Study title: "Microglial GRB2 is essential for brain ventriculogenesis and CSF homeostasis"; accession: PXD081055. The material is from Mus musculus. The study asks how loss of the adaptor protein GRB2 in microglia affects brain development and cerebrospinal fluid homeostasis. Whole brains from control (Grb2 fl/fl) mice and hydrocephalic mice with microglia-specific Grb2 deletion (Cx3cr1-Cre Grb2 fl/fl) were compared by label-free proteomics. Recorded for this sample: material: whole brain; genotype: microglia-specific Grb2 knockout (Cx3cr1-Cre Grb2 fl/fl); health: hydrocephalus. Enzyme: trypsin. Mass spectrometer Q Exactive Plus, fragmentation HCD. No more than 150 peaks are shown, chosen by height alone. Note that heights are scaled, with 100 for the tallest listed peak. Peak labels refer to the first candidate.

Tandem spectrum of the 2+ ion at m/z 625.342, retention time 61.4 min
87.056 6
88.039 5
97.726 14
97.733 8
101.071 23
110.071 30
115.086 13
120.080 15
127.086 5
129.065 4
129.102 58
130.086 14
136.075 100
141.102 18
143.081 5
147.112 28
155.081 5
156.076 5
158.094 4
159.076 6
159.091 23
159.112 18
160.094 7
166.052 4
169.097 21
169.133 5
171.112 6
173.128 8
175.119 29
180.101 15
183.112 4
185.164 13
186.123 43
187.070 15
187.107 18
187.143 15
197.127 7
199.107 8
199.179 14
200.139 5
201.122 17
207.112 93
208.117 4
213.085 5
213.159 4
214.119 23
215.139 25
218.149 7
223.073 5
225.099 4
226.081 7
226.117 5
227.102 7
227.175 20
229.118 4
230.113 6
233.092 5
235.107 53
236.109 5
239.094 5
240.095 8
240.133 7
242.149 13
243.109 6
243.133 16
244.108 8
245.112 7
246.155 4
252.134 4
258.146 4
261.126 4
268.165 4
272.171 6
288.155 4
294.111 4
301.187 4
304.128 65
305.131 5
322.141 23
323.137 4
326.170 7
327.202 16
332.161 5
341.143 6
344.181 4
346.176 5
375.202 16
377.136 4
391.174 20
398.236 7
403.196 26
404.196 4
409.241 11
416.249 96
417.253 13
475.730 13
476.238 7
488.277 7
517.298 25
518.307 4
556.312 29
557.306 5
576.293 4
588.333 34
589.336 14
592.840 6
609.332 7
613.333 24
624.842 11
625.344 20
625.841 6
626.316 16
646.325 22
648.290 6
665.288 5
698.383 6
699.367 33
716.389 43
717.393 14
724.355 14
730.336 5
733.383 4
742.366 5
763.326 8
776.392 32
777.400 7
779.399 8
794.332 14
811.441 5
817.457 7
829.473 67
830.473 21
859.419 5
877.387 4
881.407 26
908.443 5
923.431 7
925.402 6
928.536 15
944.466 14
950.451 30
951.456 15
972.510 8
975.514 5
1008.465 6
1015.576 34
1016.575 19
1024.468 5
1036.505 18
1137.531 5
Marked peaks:
101.07,imm Q
129.10,y1-H2O
130.09,y1-NH3
136.08,imm Y
147.11,y1
159.11,int. SV-CO
169.10,int. SV-H2O
171.11,int. TP-CO
185.16,int. VL-CO
187.11,int. SV
199.11,int. TP
200.14,y2-H2O
201.12,y2-NH3
207.11,a2
208.12,a2 isotope
213.16,int. VL
218.15,y2
235.11,b2
236.11,b2 isotope
242.15,int. LQ
301.19,y3-H2O
304.13,b3-H2O
305.13,b3-H2O isotope
322.14,b3
398.24,y4-H2O
403.20,b4-H2O
404.20,b4-H2O isotope
416.25,y4
417.25,y4 isotope
517.30,y5
588.33,y6
589.34,y6 isotope
625.34,precursor 2+
625.84,precursor 2+ isotope
698.38,y7-H2O
699.37,y7-NH3
716.39,y7
717.39,y7 isotope
733.38,b7
829.47,y8
830.47,y8 isotope
928.54,y9
1015.58,y10
1016.58,y10 isotope
ID: AYSVLQATPTAK
Reliability: very high
Close rivals: none
Formula: C56H92N14O18
Calculated monoisotopic mass: 1248.6714 Da
Explained intensity: 51%
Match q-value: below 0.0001
Source protein: Protein Smaug homolog 2 (Samd4b, Q80XS6)
Location: 393-404
Taxon: Mus musculus
Measured neutral mass: 1248.669 Da